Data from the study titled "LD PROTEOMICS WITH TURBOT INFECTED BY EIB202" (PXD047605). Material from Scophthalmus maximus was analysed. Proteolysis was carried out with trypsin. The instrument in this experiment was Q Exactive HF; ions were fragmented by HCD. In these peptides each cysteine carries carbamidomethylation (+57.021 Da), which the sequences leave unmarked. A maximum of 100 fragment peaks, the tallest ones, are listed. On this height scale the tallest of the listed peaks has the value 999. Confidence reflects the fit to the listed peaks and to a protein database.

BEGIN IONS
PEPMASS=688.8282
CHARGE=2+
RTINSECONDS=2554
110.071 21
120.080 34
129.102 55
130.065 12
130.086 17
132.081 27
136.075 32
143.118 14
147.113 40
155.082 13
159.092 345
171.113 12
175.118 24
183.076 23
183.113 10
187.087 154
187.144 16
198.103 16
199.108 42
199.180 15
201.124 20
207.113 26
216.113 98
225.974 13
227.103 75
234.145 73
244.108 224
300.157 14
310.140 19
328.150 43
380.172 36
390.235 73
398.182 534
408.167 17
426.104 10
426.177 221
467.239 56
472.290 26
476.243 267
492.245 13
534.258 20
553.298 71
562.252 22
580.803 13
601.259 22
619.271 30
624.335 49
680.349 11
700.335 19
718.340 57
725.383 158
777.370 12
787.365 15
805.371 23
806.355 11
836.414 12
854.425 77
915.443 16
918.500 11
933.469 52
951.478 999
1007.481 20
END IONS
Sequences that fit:
* (-17.03)-QAGWPETAYGVSK	99%
Molecular formula: C63H89N15O20
Precursor error: +0.7 ppm
Bond coverage: 9 of 12
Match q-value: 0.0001
Observed mass: 1375.642 Da
Order not fixed by the main ion series: Q1-A2, G3-W4, G10-V11
Peaks accounted for:
y1-18	129.102
y1-17	130.086
imm Y	136.075
y1	147.113
a2	155.082
imm W	159.092
b2	183.076
int(PE-28)	199.108
int(GW-28)	216.113
int(PE)	227.103
y2	234.145
int(GW)	244.108
int(PET-18)	310.140
int(PET)	328.150
y4	390.235
a4	398.182
b4-18	408.167
b4	426.177
y9-18^2	467.239
y9^2	476.243
y5	553.298
int(PETAY)	562.252
int(PETAYG)	619.271
y6	624.335
y7	725.383
y8-18	836.414
y8	854.425
y9-18	933.469
y9	951.478